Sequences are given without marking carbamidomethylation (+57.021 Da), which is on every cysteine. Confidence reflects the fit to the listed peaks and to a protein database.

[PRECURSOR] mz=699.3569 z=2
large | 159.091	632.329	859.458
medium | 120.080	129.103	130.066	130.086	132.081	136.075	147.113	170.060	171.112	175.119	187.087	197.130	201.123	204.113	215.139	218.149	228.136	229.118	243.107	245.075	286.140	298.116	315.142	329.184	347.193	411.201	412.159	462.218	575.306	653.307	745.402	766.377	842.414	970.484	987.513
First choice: [-17.0265]-QIWQNLGLDEAK
Certainty: 0.99
Theoretical neutral mass: 1396.6987 Da | Bond coverage: 9 of 11 | Protein match: Alanine--tRNA ligase, cytoplasmic (Aars1, P50475) | Position in protein: 154-165 | Residues the ladder does not order: Q1-W3
Peak identities:
ion	m/z
y1+	147.113
y2+	218.149
y3+	347.193
y4+	462.218
y5+	575.306
y6+	632.329
y7+	745.402
y8+	859.458
y9+	987.513
b3+	411.201
b5+	653.307
b6+	766.377
y1-H2O+	129.103
y1-NH3+	130.086
y2-NH3+	201.123
y3-H2O+	329.184
y8-NH3+	842.414
y9-NH3+	970.484
a2+	197.130
internal LG	171.112
internal NL	228.136
internal LD	229.118
internal QN	243.107
internal DE	245.075
internal GLD	286.140
W immonium	159.091

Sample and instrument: The sample is from Rattus norvegicus. The sample: material: neonatal cardiomyocyte and sympathetic neuron co-culture cells; treatment: co-culture with sympathetic stellate neurons. Enzyme used for proteolysis: trypsin. The measurements were made on Q Exactive.